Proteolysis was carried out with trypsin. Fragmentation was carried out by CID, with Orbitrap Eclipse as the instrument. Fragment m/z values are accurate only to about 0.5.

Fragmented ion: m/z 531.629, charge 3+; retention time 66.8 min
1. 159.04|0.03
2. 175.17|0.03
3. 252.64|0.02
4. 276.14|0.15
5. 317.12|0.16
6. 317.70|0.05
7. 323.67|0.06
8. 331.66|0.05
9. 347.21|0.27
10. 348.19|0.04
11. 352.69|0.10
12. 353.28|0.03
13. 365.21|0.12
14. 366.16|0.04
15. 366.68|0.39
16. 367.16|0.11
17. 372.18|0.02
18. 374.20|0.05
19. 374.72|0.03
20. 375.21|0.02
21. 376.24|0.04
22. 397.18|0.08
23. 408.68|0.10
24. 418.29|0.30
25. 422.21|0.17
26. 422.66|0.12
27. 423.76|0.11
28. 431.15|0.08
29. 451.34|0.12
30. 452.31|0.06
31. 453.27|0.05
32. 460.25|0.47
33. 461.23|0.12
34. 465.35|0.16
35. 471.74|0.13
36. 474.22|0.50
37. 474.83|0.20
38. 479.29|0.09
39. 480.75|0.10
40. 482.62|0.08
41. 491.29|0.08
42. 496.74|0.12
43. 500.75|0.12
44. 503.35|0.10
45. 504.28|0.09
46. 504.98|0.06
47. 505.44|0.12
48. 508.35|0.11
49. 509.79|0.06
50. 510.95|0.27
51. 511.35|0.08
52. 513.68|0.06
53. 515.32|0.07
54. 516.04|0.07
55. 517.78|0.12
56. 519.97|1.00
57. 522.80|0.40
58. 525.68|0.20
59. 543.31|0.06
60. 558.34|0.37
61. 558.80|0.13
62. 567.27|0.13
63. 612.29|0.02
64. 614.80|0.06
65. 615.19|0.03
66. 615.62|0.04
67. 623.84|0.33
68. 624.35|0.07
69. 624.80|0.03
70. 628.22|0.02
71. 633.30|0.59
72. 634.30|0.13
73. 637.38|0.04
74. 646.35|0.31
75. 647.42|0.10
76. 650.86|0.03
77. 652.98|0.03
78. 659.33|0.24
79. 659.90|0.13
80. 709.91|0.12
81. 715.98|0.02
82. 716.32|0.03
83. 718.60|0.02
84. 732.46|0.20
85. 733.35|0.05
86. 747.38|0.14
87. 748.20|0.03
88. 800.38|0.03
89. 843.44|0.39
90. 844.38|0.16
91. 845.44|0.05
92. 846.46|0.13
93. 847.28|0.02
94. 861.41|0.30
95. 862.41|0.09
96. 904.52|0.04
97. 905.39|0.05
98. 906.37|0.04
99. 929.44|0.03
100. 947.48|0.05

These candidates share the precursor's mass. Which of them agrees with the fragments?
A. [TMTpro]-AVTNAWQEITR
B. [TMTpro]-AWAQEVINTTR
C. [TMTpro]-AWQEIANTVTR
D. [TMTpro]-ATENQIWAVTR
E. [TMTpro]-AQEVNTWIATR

Option E. Per candidate, the matched b and y ions number 8 for A, 8 for B, 7 for C, 6 for D and 17 for E.

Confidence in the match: 0.99
Fragment annotation: imm W = 159.04, y1 = 175.17, y2 = 276.14, y5²⁺ = 323.67, y3 = 347.21, b4²⁺ = 366.68, y6²⁺ = 374.20, b1 = 376.24, y7²⁺ = 431.15, y4 = 460.25, y4 M+1 = 461.23, b6-H2O²⁺ = 465.35, b6²⁺ = 474.22, y8²⁺ = 480.75, prec-H2O³⁺ = 525.68, b7-H2O²⁺ = 558.34, b7²⁺ = 567.27, b8²⁺ = 623.84, b3 = 633.30, b3 M+1 = 634.30, y5 = 646.35, y5 M+1 = 647.42, b9²⁺ = 659.33, b10²⁺ = 709.91, b4 = 732.46, b4 M+1 = 733.35, y6 = 747.38, y6 M+1 = 748.20, b5 = 846.46, b5 M+1 = 847.28, y7 = 861.41, y7 M+1 = 862.41, b6-H2O = 929.44, b6 = 947.48